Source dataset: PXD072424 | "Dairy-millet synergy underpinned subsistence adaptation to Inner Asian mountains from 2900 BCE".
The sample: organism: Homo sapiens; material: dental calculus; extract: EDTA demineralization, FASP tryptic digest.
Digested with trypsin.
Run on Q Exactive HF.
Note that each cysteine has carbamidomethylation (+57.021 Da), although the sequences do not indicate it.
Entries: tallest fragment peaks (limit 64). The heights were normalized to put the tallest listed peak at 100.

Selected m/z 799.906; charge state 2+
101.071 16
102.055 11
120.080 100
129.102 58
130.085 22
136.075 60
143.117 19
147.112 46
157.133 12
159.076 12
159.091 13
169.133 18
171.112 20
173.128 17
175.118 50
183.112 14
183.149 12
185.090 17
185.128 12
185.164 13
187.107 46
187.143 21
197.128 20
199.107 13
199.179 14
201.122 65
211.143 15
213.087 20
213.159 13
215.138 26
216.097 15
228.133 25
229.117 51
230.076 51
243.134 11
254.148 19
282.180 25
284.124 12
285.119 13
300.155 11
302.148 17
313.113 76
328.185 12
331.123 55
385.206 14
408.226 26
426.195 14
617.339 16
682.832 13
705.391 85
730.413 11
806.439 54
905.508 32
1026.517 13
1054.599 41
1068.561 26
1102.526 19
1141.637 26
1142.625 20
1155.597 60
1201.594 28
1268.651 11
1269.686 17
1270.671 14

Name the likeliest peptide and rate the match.
DNTISYVTPSLGGFK, 0.99

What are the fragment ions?
- F immonium, 120.080
- y1-H2O, 129.102
- y1-NH3, 130.085
- Y immonium, 136.075
- int(LG-CO), 143.117
- y1, 147.112
- int(LG), 171.112
- int(IS-CO), 173.128
- int(IS-H2O), 183.112
- int(PS), 185.090
- int(TI-CO), 187.143
- int(TI-H2O), 197.128
- int(TP), 199.107
- int(IS), 201.122
- int(TI), 215.138
- int(NT), 216.097
- int(LGG), 228.133
- b2, 230.076
- b3-H2O, 313.113
- b3, 331.123
- int(VTPS), 385.206
- y4, 408.226
- b4-H2O, 426.195
- y7, 705.391
- y8, 806.439
- y9, 905.508
- y10, 1068.561
- y11, 1155.597

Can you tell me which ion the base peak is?
The signal at m/z 120.080 corresponds to F immonium, namely the immonium ion of phenylalanine.

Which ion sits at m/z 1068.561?
Peak at m/z 1068.561, assigned y10: the last 10 residues (YVTPSLGGFK), charge 1+.

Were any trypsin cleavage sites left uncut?
No.